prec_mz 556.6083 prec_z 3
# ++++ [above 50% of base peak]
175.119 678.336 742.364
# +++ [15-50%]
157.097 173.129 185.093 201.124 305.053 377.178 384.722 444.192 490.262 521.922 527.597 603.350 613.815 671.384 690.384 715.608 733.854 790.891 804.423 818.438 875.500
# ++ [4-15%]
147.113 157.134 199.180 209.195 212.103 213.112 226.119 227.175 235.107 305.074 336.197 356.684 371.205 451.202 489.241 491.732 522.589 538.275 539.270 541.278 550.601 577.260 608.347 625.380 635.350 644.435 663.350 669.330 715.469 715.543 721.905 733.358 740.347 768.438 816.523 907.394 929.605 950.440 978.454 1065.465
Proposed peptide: SPQELLC[+57.0215]GASLISDR with a sodium ion in place of a proton (+21.982 Da); the site is not settled [90%]
Peak assignments: y1 175.119, y3 377.178, y4 490.262, y5 603.350, y6 690.384, y8 818.438, y12^2+ 678.336, y13^2+ 742.364, y14^2+ 790.891, y14^3+ 527.597, b2 185.093, b5 577.260, b8 907.394, b10 1065.465, y12-H2O^2+ 669.330, y13-H2O^2+ 733.358, y13-NH3^2+ 733.854, a2 157.097, parent-H2O^3+ 550.601, int(SL-CO) 173.129, int(LL-CO) 199.180, int(SL) 201.124, int(PQ) 226.119, int(LL) 227.175

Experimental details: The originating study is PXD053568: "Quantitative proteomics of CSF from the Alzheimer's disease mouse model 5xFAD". In terms of species, the sample is from Mus musculus. Experimental condition: material: cerebrospinal fluid. The proteins underwent trypsin digestion. Measured on Q Exactive HF (HCD).